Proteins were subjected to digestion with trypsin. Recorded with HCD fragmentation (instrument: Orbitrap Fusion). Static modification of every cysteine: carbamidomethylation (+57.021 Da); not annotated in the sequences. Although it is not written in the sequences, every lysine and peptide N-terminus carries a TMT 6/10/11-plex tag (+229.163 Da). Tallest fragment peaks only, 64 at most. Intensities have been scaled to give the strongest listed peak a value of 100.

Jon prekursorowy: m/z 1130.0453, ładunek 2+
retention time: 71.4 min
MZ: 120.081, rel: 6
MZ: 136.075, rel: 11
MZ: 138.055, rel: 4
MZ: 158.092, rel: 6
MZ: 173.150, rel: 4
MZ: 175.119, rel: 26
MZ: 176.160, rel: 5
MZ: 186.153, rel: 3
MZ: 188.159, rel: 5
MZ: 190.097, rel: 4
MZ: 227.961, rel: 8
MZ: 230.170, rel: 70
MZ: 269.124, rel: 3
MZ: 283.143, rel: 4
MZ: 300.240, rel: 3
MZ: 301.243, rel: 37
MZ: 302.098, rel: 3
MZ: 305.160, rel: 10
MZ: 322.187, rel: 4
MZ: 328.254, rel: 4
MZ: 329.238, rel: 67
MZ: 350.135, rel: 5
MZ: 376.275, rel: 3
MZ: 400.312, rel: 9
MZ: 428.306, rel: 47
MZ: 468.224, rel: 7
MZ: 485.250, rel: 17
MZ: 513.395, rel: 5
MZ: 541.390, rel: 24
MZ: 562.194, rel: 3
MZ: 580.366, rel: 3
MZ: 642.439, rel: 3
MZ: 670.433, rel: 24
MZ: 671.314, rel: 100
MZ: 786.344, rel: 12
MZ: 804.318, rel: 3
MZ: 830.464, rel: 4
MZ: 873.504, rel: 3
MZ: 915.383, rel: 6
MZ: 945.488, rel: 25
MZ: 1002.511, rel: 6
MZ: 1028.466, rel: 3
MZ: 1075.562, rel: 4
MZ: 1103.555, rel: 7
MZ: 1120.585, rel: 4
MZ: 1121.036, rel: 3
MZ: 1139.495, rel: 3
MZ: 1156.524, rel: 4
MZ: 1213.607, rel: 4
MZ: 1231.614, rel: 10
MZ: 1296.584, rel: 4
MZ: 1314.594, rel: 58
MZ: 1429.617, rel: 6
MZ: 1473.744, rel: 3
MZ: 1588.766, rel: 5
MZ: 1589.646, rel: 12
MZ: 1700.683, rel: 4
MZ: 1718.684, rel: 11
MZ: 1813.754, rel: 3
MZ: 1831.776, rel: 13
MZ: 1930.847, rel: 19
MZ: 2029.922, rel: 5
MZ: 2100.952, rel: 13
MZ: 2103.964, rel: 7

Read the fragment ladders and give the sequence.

The precursor appears at m/z 1130.0453 with charge 2+; its neutral mass is 2258.076 Da.

y series (read from the C-terminus; start 19.018, water plus a proton):
y1 175.119: +156.101 = R
y2 322.187: +147.068 = F
y3 485.250: +163.063 = Y
y(n) 671.314: +186.064 = maybe W, or A + D, or E + G; order not shown
y(n) 786.344: +115.030 = D
y(n) 915.383: +129.039 = E
y(n) 1028.466: +113.083 = L/I
y(n) 1156.524: +128.058 = Q
y(n) 1314.594: +158.070 = maybe A + S, or G + T; order not shown
y(n) 1429.617: +115.023 = D
y(n) 1589.646: +160.029 = C(+57.02)
y(n) 1718.684: +129.038 = E
y(n) 1831.776: +113.092 = L/I
y(n) 1930.847: +99.071 = V
Remainder from the last y ion to MH+: 328.24 = V with the terminal +229.16

b fragments, read from the N-terminus, starting with one proton (1.007):
b1 329.238: +328.231 = V with the terminal +229.16
b2 428.306: +99.068 = V
b3 541.390: +113.084 = L/I
b4 670.433: +129.043 = E
b5 830.464: +160.031 = C(+57.02)
b6 945.488: +115.024 = D
b7 1002.511: +57.023 = G
b8 1103.555: +101.044 = T
b9 1231.614: +128.059 = Q
b11 1473.744: +242.130 = maybe E + L/I; order not shown
b12 1588.766: +115.022 = D

Putting the steps together: VVLECDGTQLED(186.064 Da)YFR. This is not a full sequence. Any L could be I.

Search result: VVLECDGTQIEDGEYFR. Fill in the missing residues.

- GE: calculated 186.064, observed 186.064
The peptide's calculated mass is 2258.073 Da.

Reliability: 0.99
Peak annotations: 175.119 (y1) | 322.187 (y2) | 485.250 (y3) | 671.314 (y5) | 786.344 (y6) | 915.383 (y7) | 1028.466 (y8) | 1156.524 (y9) | 1314.594 (y11) | 1429.617 (y12) | 1589.646 (y13) | 1718.684 (y14) | 1831.776 (y15) | 1930.847 (y16) | 329.238 (b1) | 428.306 (b2) | 541.390 (b3) | 670.433 (b4) | 830.464 (b5) | 945.488 (b6) | 1002.511 (b7) | 1103.555 (b8) | 1231.614 (b9) | 1473.744 (b11) | 1588.766 (b12) | 158.092 (y1-NH3) | 305.160 (y2-NH3) | 468.224 (y3-NH3) | 1139.495 (y9-NH3) | 1296.584 (y11-H2O) | 1700.683 (y14-H2O) | 1813.754 (y15-H2O) | 1213.607 (b9-H2O) | 301.243 (a1) | 400.312 (a2) | 513.395 (a3) | 642.439 (a4) | 1075.562 (a8) | 1121.036 (precursor-H2O++) | 302.098 (int. EDG) | 350.135 (int. GEY) | 120.081 (imm(F)) | 136.075 (imm(Y)) | 230.170 (intact tag)